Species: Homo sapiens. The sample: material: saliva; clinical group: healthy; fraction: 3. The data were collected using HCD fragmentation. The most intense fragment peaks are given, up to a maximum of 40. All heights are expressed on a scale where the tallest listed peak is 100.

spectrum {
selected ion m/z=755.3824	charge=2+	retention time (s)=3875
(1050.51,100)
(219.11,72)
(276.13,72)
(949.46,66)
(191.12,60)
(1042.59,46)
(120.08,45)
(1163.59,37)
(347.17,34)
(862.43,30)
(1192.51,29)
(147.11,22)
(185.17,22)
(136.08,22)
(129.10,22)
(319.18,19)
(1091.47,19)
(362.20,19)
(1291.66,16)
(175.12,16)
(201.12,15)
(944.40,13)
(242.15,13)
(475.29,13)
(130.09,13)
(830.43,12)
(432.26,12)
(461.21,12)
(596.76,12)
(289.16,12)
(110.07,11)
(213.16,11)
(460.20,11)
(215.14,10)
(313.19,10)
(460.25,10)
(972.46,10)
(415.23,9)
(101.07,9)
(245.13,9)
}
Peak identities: y1 +K at 147.11, y3 +SQ at 362.20, y4 +L at 475.29, y8 at 862.43, y9 +S at 949.46, y10 +T at 1050.51, y11 +L at 1163.59, y13 +GA at 1291.66, b2 +AF at 219.11, b3 +G at 276.13, b4 +A at 347.17, b5 +L at 460.25, y1-H2O at 129.10, y1-NH3 at 130.09, a2 at 191.12, a4 at 319.18, a5 at 432.26, int LS at 201.12, int LT at 215.14, int GAL at 242.15, Imm-Q at 101.07, Imm-F at 120.08
Call: AFGALTSGNTDLSQK - 0.99
Modifications: none | Monoisotopic mass: 1508.7471 Da | Error: +2.1 ppm | Intensity explained: 71% | Bond coverage: 9 of 14 | Protein's organism: Homo sapiens | Order taken from the database: A1-F2, G8-D11, S13-Q14